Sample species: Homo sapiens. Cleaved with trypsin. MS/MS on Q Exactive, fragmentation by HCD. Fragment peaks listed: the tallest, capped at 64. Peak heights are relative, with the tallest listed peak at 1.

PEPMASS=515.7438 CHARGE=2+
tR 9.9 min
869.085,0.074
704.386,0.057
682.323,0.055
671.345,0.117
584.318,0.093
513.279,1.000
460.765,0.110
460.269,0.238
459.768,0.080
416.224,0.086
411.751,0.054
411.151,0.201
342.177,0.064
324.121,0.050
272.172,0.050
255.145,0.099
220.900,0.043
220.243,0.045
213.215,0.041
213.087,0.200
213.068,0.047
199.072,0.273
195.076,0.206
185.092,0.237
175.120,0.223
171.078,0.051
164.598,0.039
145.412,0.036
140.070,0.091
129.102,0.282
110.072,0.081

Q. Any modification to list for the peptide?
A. No reportable modification.

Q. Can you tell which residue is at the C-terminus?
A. That is arginine (R).

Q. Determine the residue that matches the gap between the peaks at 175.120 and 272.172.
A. Subtraction gives 97.052, which matches the residue mass of proline (P) (97.053).

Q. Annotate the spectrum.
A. 513.28 (y5); 185.09 (int(SP)); 175.12 (y1); 213.09 (b2-H2O); 671.35 (y7); 255.15 (y2-NH3); 584.32 (y6); 416.22 (y4); 342.18 (y3-NH3); 272.17 (y2)

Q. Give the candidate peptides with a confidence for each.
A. ETESAPGSPR
Certainty: very high, 99%